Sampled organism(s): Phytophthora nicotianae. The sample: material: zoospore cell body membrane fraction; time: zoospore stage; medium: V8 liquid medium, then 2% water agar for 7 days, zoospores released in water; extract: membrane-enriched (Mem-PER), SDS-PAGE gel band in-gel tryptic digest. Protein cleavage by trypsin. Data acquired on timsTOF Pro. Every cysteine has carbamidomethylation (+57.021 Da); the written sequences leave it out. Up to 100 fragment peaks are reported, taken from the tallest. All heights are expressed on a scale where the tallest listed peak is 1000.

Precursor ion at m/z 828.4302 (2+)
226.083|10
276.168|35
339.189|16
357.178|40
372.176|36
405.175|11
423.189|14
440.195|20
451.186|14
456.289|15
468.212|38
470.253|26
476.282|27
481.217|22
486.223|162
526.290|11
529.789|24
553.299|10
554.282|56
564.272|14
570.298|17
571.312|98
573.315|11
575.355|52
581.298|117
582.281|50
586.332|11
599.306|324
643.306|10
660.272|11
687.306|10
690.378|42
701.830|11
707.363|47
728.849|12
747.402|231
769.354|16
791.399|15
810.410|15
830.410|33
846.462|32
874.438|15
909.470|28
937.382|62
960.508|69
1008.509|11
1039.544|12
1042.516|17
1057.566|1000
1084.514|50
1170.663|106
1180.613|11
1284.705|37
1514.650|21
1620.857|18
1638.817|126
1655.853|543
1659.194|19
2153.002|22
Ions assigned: 276.168 [y(2)], 357.178 [internal LEN], 372.176 [b(3)], 468.212 [b(4)-H2O], 476.282 [y(4)], 486.223 [b(4)], 571.312 [a(5)], 575.355 [y(5)], 581.298 [b(5)-H2O], 582.281 [b(5)-NH3], 599.306 [b(5)], 690.378 [y(6)], 707.363 [y(13) 2+], 747.402 [y(7)], 810.410 [b(7)], 846.462 [y(8)], 909.470 [b(8)], 960.508 [y(9)], 1039.544 [y(10)-H2O], 1057.566 [y(10)], 1170.663 [y(11)], 1284.705 [y(12)]
Candidate: ELENLPNVGDVTVTR
Match probability: 99%
Close rivals: n/a
PTMs: none
Chemical formula: C70H118N20O26
Theoretical neutral mass: 1654.8526 Da
Precursor mass error: -4.1 ppm
Bonds covered: 11 of 14
Neutral mass: 1654.846 Da
Order taken from the database: E1-L2, T12-V13, T14-R15